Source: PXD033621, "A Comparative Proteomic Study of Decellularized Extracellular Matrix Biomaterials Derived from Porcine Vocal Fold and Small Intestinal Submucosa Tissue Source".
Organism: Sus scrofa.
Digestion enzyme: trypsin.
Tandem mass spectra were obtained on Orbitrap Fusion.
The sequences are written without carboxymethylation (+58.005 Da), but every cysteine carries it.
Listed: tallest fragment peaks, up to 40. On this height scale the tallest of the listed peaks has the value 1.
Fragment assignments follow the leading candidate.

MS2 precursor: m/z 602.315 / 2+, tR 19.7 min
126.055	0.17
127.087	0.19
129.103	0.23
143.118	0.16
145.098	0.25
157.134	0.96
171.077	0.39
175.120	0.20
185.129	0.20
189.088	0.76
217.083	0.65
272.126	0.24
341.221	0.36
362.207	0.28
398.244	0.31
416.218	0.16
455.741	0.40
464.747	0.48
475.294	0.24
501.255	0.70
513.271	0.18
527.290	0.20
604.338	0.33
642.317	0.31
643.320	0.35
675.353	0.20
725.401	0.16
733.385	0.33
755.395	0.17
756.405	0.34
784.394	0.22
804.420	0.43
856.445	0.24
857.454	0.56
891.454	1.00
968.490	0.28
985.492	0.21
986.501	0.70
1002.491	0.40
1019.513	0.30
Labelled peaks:
- 362.207: y3
- 475.294: y4
- 604.338: y5
- 733.385: y6
- 804.420: y7
- 891.454: y8
- 1019.513: y9
- 185.129: b2
- 129.103: y1-H2O
- 1002.491: y9-NH3
- 501.255: y9-H2O^2+
- 157.134: a2
ID: AIQSAEELNTK - confident
Calculated mass: 1202.6143 Da
Matched intensity: 38%
Bond coverage: 7 of 10
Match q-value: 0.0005
Order not fixed by the main ion series: A1-I2, N9-K11
Probable second peptide in the scan: SEETLDEGPPK (2+), giving b2 217.083, y3 341.221, y4 398.244, y5 527.290, y6 642.317, y9 985.492